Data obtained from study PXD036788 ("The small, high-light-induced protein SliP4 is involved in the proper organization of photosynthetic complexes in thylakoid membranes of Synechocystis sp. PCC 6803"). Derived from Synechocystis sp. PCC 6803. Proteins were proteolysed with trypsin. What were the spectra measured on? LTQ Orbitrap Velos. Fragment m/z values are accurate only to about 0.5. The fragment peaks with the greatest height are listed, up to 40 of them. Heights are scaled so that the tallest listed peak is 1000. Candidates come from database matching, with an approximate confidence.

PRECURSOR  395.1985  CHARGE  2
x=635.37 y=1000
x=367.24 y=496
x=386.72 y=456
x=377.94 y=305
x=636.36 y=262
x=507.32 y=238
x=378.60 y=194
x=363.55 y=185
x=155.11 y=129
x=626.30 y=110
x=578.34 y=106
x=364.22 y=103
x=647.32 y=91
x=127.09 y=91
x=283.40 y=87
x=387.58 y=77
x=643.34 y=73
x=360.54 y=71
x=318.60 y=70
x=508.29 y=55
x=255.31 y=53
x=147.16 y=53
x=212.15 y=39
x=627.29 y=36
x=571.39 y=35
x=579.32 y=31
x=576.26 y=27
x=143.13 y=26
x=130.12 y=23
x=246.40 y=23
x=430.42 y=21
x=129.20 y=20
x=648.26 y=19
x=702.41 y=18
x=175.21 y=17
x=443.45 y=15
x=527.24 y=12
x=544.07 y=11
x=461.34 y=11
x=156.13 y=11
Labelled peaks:
- y1, 147.16
- y2, 246.40
- y4, 507.32
- y5, 578.34
- y6, 635.37
- b2, 155.11
- b3, 212.15
- b7, 643.34
- y1-H2O, 129.20
- y1-NH3, 130.12
- b6-NH3, 527.24
- b7-NH3, 626.30
- a2, 127.09
- y4 isotope, 508.29
- y5 isotope, 579.32
- b7-NH3 isotope, 627.29
- y6 isotope, 636.36
Best candidate: GPGAM[Oxidation]NVK (high)
Molecular formula: C32H56N10O11S | Precursor mass error: -3.3 ppm | Share of listed intensity explained: 49% | Backbone bonds with an ion: 5 of 7 | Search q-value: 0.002 | Protein's organism: Synechocystis sp. | Cleavage: one end was not made by the enzyme